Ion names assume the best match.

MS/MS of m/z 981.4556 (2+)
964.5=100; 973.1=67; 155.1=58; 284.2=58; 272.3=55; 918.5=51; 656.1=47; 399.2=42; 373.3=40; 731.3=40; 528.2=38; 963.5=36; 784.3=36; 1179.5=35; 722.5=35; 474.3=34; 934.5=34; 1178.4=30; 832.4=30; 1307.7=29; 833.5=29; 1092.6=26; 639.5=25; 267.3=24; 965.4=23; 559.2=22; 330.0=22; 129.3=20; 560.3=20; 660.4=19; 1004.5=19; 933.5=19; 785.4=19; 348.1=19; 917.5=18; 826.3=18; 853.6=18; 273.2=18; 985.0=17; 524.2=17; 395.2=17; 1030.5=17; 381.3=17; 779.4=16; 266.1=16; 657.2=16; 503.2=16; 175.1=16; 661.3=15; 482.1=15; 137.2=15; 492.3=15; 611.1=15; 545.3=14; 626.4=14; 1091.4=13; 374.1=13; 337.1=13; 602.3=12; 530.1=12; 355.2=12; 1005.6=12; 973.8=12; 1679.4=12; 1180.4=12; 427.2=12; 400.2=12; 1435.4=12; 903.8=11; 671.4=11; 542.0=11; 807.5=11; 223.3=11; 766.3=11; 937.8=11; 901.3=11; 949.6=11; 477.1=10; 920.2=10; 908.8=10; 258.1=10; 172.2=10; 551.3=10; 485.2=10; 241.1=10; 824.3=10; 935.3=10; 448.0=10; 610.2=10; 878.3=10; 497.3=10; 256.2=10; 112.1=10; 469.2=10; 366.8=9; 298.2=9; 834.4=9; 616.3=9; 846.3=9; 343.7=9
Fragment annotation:
y_1	175.1
y_2	272.3
y_3	373.3
y_5	559.2
y_6	660.4
y_7	731.3
y_8	832.4
y_9	933.5
y_10	1004.5
y_11	1091.4
y_12	1178.4
b_2	284.2
b_3	399.2
b_4	528.2
b_5	656.1
b_6	784.3
y_3-H2O	355.2
y_4-NH3	485.2
b_2-H2O	266.1
b_3-H2O	381.3
b_6-H2O	766.3
a_2	256.2
y_3 13C	374.1
b_3 13C	400.2
b_5 13C	657.2
b_6 13C	785.4
y_10 13C	1005.6
Call: (+26)-EKDEQQSSATTATGETPR
ID confidence: high
Lower-ranked matches: -
Modifications: an acetaldehyde adduct on the N-terminus | Monoisotopic mass: 1960.8974 Da | Matched intensity: 33% | Bond coverage: 15 of 17 | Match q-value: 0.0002 | Neutral mass: 1960.897 Da | Order taken from the database: E1-K2, G14-E15

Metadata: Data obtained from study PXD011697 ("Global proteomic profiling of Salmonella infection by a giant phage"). The sample was taken from Salmonella phage SPN3US. Sample details: material: cells; medium: M9CA medium with glucose. Proteolytic enzyme: trypsin. Instrument for these spectra: Orbitrap Fusion Lumos. Low-resolution MS/MS; allow 0.5 m/z on fragment masses.